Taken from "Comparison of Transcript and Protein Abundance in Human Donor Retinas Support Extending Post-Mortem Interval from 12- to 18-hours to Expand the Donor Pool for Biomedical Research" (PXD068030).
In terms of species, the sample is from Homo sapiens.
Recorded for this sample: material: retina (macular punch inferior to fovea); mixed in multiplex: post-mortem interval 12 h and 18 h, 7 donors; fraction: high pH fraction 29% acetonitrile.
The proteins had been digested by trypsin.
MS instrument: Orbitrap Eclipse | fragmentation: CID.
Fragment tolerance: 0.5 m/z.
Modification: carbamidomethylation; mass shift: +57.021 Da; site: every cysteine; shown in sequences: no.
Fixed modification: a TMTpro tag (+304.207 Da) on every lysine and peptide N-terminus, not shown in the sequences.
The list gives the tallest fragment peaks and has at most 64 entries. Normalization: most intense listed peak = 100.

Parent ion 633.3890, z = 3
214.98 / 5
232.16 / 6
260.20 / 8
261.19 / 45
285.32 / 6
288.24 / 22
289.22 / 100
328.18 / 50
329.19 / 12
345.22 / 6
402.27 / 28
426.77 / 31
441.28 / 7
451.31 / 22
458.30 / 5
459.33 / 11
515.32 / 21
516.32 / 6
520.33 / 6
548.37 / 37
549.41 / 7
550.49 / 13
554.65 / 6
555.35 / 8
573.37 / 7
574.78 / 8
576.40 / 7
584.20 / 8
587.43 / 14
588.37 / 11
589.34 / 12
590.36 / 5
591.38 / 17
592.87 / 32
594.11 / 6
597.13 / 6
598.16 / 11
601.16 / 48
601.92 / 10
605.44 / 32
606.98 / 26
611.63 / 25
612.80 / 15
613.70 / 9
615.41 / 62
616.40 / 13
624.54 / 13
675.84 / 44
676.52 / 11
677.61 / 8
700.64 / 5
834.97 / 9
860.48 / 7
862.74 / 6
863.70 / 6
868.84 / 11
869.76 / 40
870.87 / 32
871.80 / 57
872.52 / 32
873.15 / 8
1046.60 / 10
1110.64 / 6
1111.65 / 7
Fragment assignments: 451.31 y1 +K, 548.37 y2 +P, 1046.60 y6, 426.77 b2 2+ +KD, 611.63 b5 2+ +QQL, 675.84 b6 2+ +E, 549.41 y2 isotope
Candidate: KDQQLEPK (firm, 98%)
Mods: only the fixed ones; Cleavages seen: 4 of 7; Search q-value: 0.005; Protein's organism: Homo sapiens; Precursor neutral mass: 1897.145 Da; Order not fixed by the main ion series: K1-D2, Q3-L5